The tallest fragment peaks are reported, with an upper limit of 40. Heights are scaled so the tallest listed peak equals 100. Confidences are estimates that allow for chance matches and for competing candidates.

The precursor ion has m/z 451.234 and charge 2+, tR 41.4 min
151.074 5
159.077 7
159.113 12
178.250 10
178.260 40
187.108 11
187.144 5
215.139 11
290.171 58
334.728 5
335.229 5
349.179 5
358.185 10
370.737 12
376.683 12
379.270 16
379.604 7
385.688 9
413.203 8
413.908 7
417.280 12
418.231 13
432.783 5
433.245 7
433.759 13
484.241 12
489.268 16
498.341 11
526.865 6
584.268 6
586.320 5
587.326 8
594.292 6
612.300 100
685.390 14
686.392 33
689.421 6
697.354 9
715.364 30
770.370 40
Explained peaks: SA internal 159.077, a2 159.113, b2 187.108, y3 290.171, b4 413.203, y4 418.231, b5 484.241, y5 489.268, PEAQSA internal 584.268, b6-H2O 594.292, b6 612.300, y7-H2O 697.354, y7 715.364, b8 770.370
Best match: SVPEAQSAL [99%]
Formula: C38H64N10O15 | Calculated mass: 900.4553 Da | Explained intensity: 54% | From protein: AN1-type zinc finger protein 6 (ZFAND6, Q6FIF0) | Protein positions: 70-78 | Neutral mass: 900.453 Da | Order not fixed by the main ion series: S1-V2, P3-E4, S7-A8

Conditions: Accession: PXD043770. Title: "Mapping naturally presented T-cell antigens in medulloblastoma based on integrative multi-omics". Source organism: Homo sapiens. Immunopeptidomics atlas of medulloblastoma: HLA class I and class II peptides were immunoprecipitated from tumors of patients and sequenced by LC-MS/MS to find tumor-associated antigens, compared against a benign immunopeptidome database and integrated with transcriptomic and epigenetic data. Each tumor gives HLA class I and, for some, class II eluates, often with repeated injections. Recorded for this sample: material: brain tumor tissue; clinical group: medulloblastoma; extract: HLA class I immunoprecipitation (W6/32). The peptides were not produced by a protease digestion step. MS instrument: Orbitrap Fusion Lumos | fragmentation: CID.